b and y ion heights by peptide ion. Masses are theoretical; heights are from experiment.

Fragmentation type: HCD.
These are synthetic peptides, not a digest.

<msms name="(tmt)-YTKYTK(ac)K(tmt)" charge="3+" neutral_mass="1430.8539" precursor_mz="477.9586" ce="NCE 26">
<m_z>273.694 311.692 324.218 376.276 393.223 405.750 443.747 528.800 546.381 622.376 647.429 785.440 810.492 886.487</m_z>
<intensity>14 9 33 87 4 27 9 3 100 52 51 11 10 3</intensity>
<assignment>"y2^2+" "b3^2+" "y3^2+" "y1" "b4^2+" "y4^2+" "b5^2+" "b6^2+" "y2" "b3" "y3" "b4" "y4" "b5"</assignment>
</msms>

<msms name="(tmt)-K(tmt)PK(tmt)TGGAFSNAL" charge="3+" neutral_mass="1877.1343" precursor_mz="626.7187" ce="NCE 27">
<m_z>132.102 203.139 294.218 317.182 587.428 646.364 664.437 737.971 781.487 838.509 874.027</m_z>
<intensity>23 38 23 8 8 8 23 38 38 100 69</intensity>
<assignment>"y1" "y2" "b1^2+" "y3" "b1" "y11^2+" "b7^2+" "b8^2+" "b9^2+" "b10^2+" "b11^2+"</assignment>
</msms>

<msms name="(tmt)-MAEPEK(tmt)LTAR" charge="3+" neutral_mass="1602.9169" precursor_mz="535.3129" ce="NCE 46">
<m_z>175.119 246.156 347.204 361.211 409.276 432.248 460.288 522.324 561.290 572.825 586.845 622.364 629.367 715.410 787.386 817.546 1043.641 1243.721</m_z>
<intensity>100 13 12 55 7 58 13 31 98 33 4 7 8 4 18 6 22 4</intensity>
<assignment>"y1" "y2" "y3" "b1" "y5^2+" "b2" "y4" "y7^2+" "b3" "b6^2+" "y8^2+" "y9^2+" "b7^2+" "b9^2+" "b5" "y5" "y7" "y9"</assignment>
</msms>